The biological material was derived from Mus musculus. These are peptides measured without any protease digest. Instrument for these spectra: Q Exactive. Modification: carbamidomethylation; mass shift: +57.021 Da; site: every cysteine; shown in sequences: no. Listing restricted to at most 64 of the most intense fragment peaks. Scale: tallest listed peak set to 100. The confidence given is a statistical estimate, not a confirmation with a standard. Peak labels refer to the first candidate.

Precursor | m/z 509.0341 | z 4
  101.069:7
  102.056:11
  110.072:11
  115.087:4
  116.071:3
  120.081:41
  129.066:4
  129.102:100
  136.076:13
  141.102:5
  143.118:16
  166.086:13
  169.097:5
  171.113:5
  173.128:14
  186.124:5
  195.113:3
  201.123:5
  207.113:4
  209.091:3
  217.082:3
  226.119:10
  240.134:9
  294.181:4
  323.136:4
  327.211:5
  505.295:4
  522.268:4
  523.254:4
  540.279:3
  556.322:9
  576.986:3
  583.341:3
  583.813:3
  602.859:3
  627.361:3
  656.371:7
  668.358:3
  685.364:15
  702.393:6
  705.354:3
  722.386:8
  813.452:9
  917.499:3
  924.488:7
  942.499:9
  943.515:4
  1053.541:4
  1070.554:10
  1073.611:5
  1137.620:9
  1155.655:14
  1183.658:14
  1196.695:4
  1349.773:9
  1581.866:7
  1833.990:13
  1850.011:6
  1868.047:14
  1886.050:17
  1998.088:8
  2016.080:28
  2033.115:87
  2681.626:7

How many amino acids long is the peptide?
17 amino acid residues.

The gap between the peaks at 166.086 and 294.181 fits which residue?
gap=128.095; residue=lysine (K); residue mass=128.095

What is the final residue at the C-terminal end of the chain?
Phenylalanine, symbol F.

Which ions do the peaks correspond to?
y1 at 166.086, y2 at 294.181, y4 at 522.268, y6 at 722.386, b2 at 171.113, b3 at 327.211, b5 at 556.322, b6 at 685.364, b7 at 813.452, b8 at 942.499, b9 at 1070.554, b10 at 1183.658, b11²⁺ at 656.371, b16 at 1868.047, y6-NH3 at 705.354, y9-H2O at 1073.611, b8-H2O at 924.488, b9-NH3 at 1053.541, b10-NH3²⁺ at 583.813, b16-H2O at 1850.011, a2 at 143.118, a10 at 1155.655, p at 2033.115, Imm-E at 102.056, Imm-F at 120.081

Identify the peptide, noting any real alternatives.
1. AVRTQEKEQIKSLNNKF | 99%

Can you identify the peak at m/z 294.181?
The signal at m/z 294.181 corresponds to y2, namely the last 2 residues (KF), charge 1+.

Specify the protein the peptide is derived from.
Keratin, type II cytoskeletal 8 (Krt8, P11679), residues 92 to 108.